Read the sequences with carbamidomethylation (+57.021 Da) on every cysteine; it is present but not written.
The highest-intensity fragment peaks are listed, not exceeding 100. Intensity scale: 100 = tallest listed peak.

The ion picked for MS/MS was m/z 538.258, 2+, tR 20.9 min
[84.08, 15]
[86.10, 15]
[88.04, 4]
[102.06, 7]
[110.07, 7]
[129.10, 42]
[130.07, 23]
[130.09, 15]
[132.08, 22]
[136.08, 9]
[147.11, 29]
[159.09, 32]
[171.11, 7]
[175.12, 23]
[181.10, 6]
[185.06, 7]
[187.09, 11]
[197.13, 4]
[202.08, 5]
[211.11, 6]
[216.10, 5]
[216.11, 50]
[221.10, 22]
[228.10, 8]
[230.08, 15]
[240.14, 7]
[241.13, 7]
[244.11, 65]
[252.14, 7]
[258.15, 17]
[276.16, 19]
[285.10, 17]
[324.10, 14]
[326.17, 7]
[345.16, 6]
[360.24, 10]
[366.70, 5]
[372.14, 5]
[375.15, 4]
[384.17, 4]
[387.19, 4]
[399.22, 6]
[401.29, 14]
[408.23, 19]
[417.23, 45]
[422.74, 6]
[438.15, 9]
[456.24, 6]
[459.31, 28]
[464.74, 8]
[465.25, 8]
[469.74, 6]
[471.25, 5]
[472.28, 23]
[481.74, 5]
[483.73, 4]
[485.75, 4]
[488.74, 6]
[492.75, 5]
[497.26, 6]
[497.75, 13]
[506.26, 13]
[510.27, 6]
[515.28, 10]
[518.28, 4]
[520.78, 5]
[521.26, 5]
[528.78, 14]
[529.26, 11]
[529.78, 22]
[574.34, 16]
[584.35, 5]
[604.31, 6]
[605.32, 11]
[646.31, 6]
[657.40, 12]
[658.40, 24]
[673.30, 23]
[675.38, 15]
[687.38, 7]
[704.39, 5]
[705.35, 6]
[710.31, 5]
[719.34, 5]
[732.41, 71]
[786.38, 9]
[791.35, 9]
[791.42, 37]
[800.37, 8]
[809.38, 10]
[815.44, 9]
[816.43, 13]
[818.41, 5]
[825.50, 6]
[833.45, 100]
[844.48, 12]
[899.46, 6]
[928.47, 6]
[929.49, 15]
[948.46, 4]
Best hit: M[Oxidation]HSVSIEEK
P(correct): 99%
Calculated monoisotopic mass: 1074.5016 Da; Share of listed intensity explained: 24%; Backbone bonds with an ion: 7 of 8; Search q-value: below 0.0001; Residues whose order the peaks leave open: I6-E7
Assignments:
Imm-K-NH3: 84.08
Imm-L/I: 86.10
Imm-E: 102.06
Imm-H: 110.07
y1-H2O: 129.10
y1-NH3: 130.09
y1: 147.11
b2-CH4SO: 221.10
y2-H2O: 258.15
y2: 276.16
b2: 285.10
b3: 372.14
y3-H2O: 387.19
y8²⁺: 464.74
y8²⁺ 13C: 465.25
precursor-CH4SO²⁺: 506.26
y4: 518.28
precursor-H2O²⁺: 529.26
y5: 605.32
y6: 704.39
y7: 791.42
b7: 800.37
y8: 928.47
Probable second peptide in the scan: TREGNDLIR [z=2] - y1 175.12, y3 401.29, b6 673.30, y6 687.38, b7 786.38, y7 816.43, b8 899.46

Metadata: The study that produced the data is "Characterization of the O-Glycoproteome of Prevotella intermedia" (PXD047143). Material from Prevotella intermedia ATCC 25611 = DSM 20706 was analysed. Experimental condition: strain: ATCC 25611. enzyme=trypsin. The instrument was Orbitrap Fusion Lumos.